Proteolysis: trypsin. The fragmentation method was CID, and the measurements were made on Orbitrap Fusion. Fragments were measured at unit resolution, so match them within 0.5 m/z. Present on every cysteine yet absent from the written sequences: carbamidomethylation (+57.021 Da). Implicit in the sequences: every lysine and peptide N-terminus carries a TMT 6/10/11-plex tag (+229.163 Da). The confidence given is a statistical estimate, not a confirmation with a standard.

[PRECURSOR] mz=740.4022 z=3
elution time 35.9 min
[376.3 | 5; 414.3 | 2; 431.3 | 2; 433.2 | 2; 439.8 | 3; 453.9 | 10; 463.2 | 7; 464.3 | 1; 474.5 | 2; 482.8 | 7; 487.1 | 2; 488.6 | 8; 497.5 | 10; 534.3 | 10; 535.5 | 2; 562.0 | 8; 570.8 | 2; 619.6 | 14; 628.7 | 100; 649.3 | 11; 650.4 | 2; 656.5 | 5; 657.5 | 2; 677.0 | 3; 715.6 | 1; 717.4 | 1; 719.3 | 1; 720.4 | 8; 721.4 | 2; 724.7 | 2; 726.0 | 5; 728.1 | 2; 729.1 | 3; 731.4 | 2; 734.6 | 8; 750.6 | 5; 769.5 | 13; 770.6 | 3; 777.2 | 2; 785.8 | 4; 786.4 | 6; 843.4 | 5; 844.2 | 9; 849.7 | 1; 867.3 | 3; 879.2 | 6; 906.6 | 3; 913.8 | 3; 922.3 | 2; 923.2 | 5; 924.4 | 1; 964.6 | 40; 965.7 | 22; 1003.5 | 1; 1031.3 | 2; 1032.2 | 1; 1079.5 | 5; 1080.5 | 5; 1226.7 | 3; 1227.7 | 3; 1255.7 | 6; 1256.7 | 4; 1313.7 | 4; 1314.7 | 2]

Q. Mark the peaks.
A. y1 (376.3); b2 (414.3); b6²⁺ (453.9); y2 (463.2); y2 isotope (464.3); y7²⁺ (482.8); b7²⁺ (497.5); y3 (534.3); y3 isotope (535.5); b8²⁺ (570.8); b9-H2O²⁺ (619.6); b9²⁺ (628.7); y4 (649.3); y4 isotope (650.4); b4 (656.5); b4 isotope (657.5); b10²⁺ (677.0); y5 (720.4); y5 isotope (721.4); y11²⁺ (726.0); parent-H2O³⁺ (734.6); b11²⁺ (750.6); b5 (769.5); b5 isotope (770.6); b13²⁺ (843.4); b6 (906.6); y7 (964.6); y7 isotope (965.7); y8 (1079.5); y9 (1226.7); y9 isotope (1227.7); b9 (1255.7); b9 isotope (1256.7); y10 (1313.7); y10 isotope (1314.7)

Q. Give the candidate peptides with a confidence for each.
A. AIQNLHSFDPFADASK
Probability correct: 99%

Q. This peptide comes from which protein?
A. Eukaryotic translation initiation factor 1 (EIF1, P41567), residues 3 to 18.

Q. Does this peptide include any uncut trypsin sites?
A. No missed cleavages.

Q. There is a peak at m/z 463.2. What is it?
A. m/z 463.2 corresponds to y2, i.e. the last 2 residues (SK), charge 1+.